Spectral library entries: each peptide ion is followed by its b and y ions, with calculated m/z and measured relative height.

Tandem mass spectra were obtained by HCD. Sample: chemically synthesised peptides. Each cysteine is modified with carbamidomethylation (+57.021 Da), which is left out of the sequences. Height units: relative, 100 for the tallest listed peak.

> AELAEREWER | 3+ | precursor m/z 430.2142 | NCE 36
mz=175.119 | ab=56 | label=y1
mz=201.087 | ab=35 | label=b2
mz=304.162 | ab=7 | label=y2
mz=314.171 | ab=3 | label=b3
mz=388.196 | ab=19 | label=y5^2
mz=452.717 | ab=11 | label=y6^2
mz=488.236 | ab=63 | label=y7^2
mz=490.241 | ab=21 | label=y3
mz=544.778 | ab=100 | label=y8^2
mz=609.299 | ab=24 | label=y9^2
mz=619.283 | ab=20 | label=y4

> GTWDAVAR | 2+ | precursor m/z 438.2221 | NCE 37
mz=159.076 | ab=14 | label=b2
mz=175.119 | ab=44 | label=y1
mz=246.156 | ab=17 | label=y2
mz=345.224 | ab=20 | label=y3
mz=416.262 | ab=84 | label=y4
mz=531.289 | ab=100 | label=y5
mz=701.325 | ab=2 | label=b7
mz=717.368 | ab=30 | label=y6

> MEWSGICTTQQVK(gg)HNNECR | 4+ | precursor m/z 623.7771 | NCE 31
mz=175.119 | ab=8 | label=y1
mz=261.090 | ab=44 | label=b2
mz=335.150 | ab=12 | label=y2
mz=415.172 | ab=8 | label=y6^2
mz=447.170 | ab=7 | label=b3
mz=509.908 | ab=3 | label=y11^3
mz=536.241 | ab=15 | label=y7^2
mz=578.235 | ab=6 | label=y4
mz=585.775 | ab=13 | label=y8^2
mz=591.223 | ab=8 | label=b5
mz=596.934 | ab=22 | label=y13^3
mz=634.628 | ab=6 | label=y14^3
mz=649.805 | ab=18 | label=y9^2
mz=653.635 | ab=5 | label=y15^3
mz=682.646 | ab=13 | label=y16^3
mz=692.278 | ab=17 | label=y5
mz=704.307 | ab=8 | label=b6
mz=713.834 | ab=22 | label=y10^2
mz=744.673 | ab=12 | label=y17^3
mz=764.358 | ab=53 | label=y11^2
mz=814.882 | ab=68 | label=y12^2
mz=829.337 | ab=17 | label=y6
mz=832.382 | ab=9 | label=b13^2
mz=894.897 | ab=100 | label=y13^2
mz=951.439 | ab=10 | label=y14^2
mz=979.950 | ab=36 | label=y15^2
mz=1014.954 | ab=4 | label=b16^2
mz=1023.466 | ab=46 | label=y16^2
mz=1071.475 | ab=12 | label=y7
mz=1170.543 | ab=5 | label=y8

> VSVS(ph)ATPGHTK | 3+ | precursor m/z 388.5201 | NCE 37
mz=147.113 | ab=13 | label=y1
mz=187.108 | ab=4 | label=b2
mz=193.113 | ab=5 | label=y3^2
mz=248.160 | ab=31 | label=y2
mz=270.150 | ab=26 | label=y5^2
mz=320.674 | ab=3 | label=y6^2
mz=385.219 | ab=31 | label=y3
mz=442.241 | ab=36 | label=y4
mz=453.174 | ab=1 | label=b4
mz=539.294 | ab=100 | label=y5
mz=640.341 | ab=15 | label=y6
mz=711.378 | ab=4 | label=y7

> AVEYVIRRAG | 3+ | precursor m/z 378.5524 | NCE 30
mz=171.113 | ab=5 | label=b2
mz=303.178 | ab=2 | label=y3
mz=336.219 | ab=2 | label=y6^2
mz=417.751 | ab=21 | label=y7^2
mz=482.272 | ab=100 | label=y8^2
mz=531.806 | ab=23 | label=y9^2

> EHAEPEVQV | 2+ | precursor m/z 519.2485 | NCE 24
mz=118.086 | ab=13 | label=y1
mz=246.145 | ab=35 | label=y2
mz=267.109 | ab=4 | label=b2
mz=338.146 | ab=4 | label=b3
mz=345.213 | ab=5 | label=y3
mz=347.146 | ab=11 | label=b6^2
mz=396.680 | ab=53 | label=b7^2
mz=460.709 | ab=30 | label=b8^2
mz=467.188 | ab=26 | label=b4
mz=564.241 | ab=2 | label=b5
mz=571.309 | ab=6 | label=y5
mz=693.284 | ab=100 | label=b6
mz=792.352 | ab=92 | label=b7
mz=920.411 | ab=32 | label=b8

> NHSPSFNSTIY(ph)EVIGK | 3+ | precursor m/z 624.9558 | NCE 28
mz=147.113 | ab=18 | label=y1
mz=204.134 | ab=48 | label=y2
mz=252.109 | ab=32 | label=b2
mz=262.117 | ab=9 | label=b5^2
mz=317.218 | ab=23 | label=y3
mz=339.141 | ab=27 | label=b3
mz=392.672 | ab=4 | label=b7^2
mz=416.287 | ab=11 | label=y4
mz=436.194 | ab=12 | label=b4
mz=451.225 | ab=23 | label=y7^2
mz=501.749 | ab=14 | label=y8^2
mz=523.226 | ab=29 | label=b5
mz=545.329 | ab=9 | label=y5
mz=664.769 | ab=6 | label=b11^2
mz=670.294 | ab=28 | label=b6
mz=784.337 | ab=28 | label=b7
mz=788.359 | ab=100 | label=y6
mz=871.369 | ab=9 | label=b8
mz=901.443 | ab=55 | label=y7
mz=972.417 | ab=4 | label=b9
mz=1002.491 | ab=26 | label=y8
mz=1085.501 | ab=5 | label=b10
mz=1089.523 | ab=12 | label=y9
mz=1203.566 | ab=3 | label=y10